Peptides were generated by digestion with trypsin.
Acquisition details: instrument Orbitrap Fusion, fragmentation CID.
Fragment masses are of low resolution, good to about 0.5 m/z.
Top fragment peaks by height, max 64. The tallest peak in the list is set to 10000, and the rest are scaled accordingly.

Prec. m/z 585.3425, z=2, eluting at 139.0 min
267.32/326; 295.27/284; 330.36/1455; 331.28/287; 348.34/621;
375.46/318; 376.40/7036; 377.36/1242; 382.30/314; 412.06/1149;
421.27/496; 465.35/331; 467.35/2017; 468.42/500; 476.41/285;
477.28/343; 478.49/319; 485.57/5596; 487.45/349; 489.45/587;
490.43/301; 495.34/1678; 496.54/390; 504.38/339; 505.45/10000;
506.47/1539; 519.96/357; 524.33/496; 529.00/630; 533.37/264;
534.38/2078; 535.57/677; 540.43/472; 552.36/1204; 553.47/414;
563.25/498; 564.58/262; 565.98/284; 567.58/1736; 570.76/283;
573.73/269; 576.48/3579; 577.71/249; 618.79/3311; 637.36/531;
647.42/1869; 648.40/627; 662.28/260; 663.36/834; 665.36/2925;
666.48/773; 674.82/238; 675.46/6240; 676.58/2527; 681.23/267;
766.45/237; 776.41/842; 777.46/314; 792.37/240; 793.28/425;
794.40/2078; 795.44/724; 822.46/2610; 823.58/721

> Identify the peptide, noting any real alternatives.
LSFFGLEK[TMT6plex]
Conf.: 99%

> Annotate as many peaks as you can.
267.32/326 [none]; 295.27/284 [none]; 330.36/1455 [b3-H2O]; 331.28/287 [none]; 348.34/621 [b3];
375.46/318 [none]; 376.40/7036 [y1]; 377.36/1242 [y1+i]; 382.30/314 [none]; 412.06/1149 [y5(2+)];
421.27/496 [none]; 465.35/331 [none]; 467.35/2017 [a4]; 468.42/500 [none]; 476.41/285 [none];
477.28/343 [b4-H2O]; 478.49/319 [none]; 485.57/5596 [y6(2+)]; 487.45/349 [y2-H2O]; 489.45/587 [none];
490.43/301 [none]; 495.34/1678 [b4]; 496.54/390 [b4+i]; 504.38/339 [none]; 505.45/10000 [y2];
506.47/1539 [y2+i]; 519.96/357 [none]; 524.33/496 [none]; 529.00/630 [none]; 533.37/264 [none];
534.38/2078 [b5-H2O]; 535.57/677 [b5-H2O+i]; 540.43/472 [none]; 552.36/1204 [b5]; 553.47/414 [b5+i];
563.25/498 [none]; 564.58/262 [none]; 565.98/284 [none]; 567.58/1736 [none]; 570.76/283 [none];
573.73/269 [none]; 576.48/3579 [p-H2O(2+)]; 577.71/249 [none]; 618.79/3311 [y3]; 637.36/531 [none];
647.42/1869 [b6-H2O]; 648.40/627 [b6-H2O+i]; 662.28/260 [none]; 663.36/834 [none]; 665.36/2925 [b6];
666.48/773 [b6+i]; 674.82/238 [none]; 675.46/6240 [y4]; 676.58/2527 [y4+i]; 681.23/267 [none];
766.45/237 [none]; 776.41/842 [b7-H2O]; 777.46/314 [b7-H2O+i]; 792.37/240 [none]; 793.28/425 [none];
794.40/2078 [b7]; 795.44/724 [b7+i]; 822.46/2610 [y5]; 823.58/721 [y5+i]

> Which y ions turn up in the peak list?
y1, y2, y3, y4, y5 and y6.

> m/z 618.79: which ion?
The signal at m/z 618.79 corresponds to y3, namely the last 3 residues (LEK), charge 1+.

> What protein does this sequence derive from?
Zinc transporter ZIP10 (Slc39a10, Q6P5F6), residues 77 to 84.